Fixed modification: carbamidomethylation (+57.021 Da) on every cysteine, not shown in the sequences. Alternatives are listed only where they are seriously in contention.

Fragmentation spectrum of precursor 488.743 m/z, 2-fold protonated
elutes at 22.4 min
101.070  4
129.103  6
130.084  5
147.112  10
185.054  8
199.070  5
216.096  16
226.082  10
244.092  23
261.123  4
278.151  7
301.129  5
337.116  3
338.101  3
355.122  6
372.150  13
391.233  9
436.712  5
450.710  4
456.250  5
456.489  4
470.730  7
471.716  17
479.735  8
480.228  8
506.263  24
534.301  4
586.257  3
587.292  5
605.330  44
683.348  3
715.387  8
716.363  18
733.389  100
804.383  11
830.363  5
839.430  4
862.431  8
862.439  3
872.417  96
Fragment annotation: y6 at 733.389, y5 at 605.330, y4 at 506.263, b2 at 244.092, y6-NH3 at 716.363, a2 at 216.096, b3 at 372.150, b2-H2O at 226.082, y1 at 147.112, y3 at 391.233, parent-H2O 2+ at 479.735, parent-NH3 2+ at 480.228, y7 at 862.431, y2 at 278.151, y1-H2O at 129.103, b3-NH3 at 355.122, y1-NH3 at 130.084, b7 at 830.363, imm. Q at 101.070, y2-NH3 at 261.123
Ranking:
  NEQVDLMK - 0.99
Modified residues: none
Elemental formula: C40H69N11O15S
Calculated monoisotopic mass: 975.4695 Da
Matched intensity: 62%
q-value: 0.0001
Neutral mass: 975.471 Da
Stretches of unproven order: none

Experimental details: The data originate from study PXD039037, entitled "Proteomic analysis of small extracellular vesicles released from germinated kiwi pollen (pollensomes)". The sample originates from Actinidia chinensis. The peptides result from digestion with trypsin. Instrument used: TripleTOF 6600.